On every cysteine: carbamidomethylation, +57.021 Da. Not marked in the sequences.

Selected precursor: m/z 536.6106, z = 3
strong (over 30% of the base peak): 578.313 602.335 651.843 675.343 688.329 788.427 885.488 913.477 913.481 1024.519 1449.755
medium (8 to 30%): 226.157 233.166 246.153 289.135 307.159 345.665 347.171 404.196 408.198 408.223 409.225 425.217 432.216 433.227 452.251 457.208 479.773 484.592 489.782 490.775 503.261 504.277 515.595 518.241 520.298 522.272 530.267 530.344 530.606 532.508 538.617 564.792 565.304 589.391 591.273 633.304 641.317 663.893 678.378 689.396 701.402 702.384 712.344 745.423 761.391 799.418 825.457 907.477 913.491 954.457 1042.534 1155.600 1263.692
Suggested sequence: GTFFIEPKPMEPSK (high)
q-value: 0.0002; Source protein: Xylose isomerase (xylA, A0A1J7CRB4); Species: Flavobacterium johnsoniae; Precursor neutral mass: 1606.810 Da; Residues the ladder does not order: G1-T2, P7-K8, M10-K14
Matched peaks: 1449.755 = y12+, 688.329 = y6+, 578.313 = y10++, 1024.519 = y9-H2O+, 651.843 = y11++, 913.481 = y8+, 1155.600 = y10+, 452.251 = EPKP internal, 530.606 = p-H2O+++, 591.273 = y5+, 1042.534 = y9+

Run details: The biological source of the sample is Flavobacterium johnsoniae. Sample details: medium: CYE medium. For digestion, trypsin was used. The mass spectrometer used for acquisition was timsTOF Pro.